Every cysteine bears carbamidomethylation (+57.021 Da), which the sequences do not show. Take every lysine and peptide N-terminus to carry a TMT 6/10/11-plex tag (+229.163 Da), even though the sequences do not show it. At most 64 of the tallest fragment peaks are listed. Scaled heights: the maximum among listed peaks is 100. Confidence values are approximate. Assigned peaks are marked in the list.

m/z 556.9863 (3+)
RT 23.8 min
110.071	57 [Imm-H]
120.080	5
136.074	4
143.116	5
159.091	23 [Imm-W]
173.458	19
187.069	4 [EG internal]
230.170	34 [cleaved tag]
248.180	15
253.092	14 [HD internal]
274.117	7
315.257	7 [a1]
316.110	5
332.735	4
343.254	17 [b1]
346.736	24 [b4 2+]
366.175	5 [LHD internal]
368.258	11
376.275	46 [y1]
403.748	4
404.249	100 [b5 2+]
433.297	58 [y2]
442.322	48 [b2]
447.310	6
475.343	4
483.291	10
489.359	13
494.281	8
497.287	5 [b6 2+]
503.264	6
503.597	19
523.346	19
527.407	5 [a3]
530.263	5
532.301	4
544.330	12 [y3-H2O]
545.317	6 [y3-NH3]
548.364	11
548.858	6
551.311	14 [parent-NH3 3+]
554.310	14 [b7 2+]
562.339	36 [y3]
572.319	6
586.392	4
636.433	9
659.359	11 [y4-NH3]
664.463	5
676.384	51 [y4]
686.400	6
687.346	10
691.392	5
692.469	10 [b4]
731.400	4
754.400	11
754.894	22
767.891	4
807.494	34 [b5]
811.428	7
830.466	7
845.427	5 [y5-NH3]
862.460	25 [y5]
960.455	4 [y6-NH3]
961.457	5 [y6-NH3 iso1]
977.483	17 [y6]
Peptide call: IVLHDWNEGK, 99%
Mods: only the fixed ones | Formula: C71[13C]8H123N17[15N]2O20 | Theoretical neutral mass: 1667.9401 Da | Mass error: -1.8 ppm | Explained intensity: 71% | Backbone bonds with an ion: 8 of 9 | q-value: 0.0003

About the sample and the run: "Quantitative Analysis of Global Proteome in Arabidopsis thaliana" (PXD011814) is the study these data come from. Sample origin: Arabidopsis thaliana. Digestion: trypsin. Spectra from Q Exactive, fragmentation method HCD.